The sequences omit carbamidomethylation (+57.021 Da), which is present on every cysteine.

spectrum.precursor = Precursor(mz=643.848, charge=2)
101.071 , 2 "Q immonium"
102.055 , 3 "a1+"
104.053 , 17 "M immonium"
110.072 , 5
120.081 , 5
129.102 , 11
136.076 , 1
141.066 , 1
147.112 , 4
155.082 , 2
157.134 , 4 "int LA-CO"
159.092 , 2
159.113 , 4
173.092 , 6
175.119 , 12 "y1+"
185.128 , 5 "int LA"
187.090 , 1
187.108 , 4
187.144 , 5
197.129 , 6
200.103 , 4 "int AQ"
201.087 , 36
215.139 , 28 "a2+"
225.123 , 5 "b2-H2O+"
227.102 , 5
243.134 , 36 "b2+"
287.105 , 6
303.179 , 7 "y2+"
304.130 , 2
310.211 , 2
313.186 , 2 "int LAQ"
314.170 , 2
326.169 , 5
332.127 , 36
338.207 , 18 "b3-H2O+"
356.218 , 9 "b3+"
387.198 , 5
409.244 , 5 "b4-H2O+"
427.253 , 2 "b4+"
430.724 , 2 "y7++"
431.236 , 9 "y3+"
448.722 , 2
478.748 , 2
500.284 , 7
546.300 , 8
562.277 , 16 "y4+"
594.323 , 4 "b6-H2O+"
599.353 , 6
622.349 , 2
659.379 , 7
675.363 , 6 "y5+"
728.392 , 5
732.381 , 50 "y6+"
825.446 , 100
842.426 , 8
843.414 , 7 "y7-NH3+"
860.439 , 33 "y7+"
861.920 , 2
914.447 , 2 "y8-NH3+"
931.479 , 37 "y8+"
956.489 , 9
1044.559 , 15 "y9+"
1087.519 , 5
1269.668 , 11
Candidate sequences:
1. ELLAQGLMQQR, probability 99%
Molecular formula: C54H95N17O17S
Backbone bonds with an ion: 9 of 10
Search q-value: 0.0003
From protein: PCI domain-containing protein (NEMVEDRAFT_v1g20376, A7S347)
Position in protein: 591-601
Organism: Nematostella vectensis
Observed mass: 1285.681 Da

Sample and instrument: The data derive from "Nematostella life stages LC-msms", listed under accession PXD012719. The sample was taken from Nematostella vectensis. Protease: trypsin. The instrument was Q Exactive. The software merged each recognised isotope cluster into one peak at charge 1.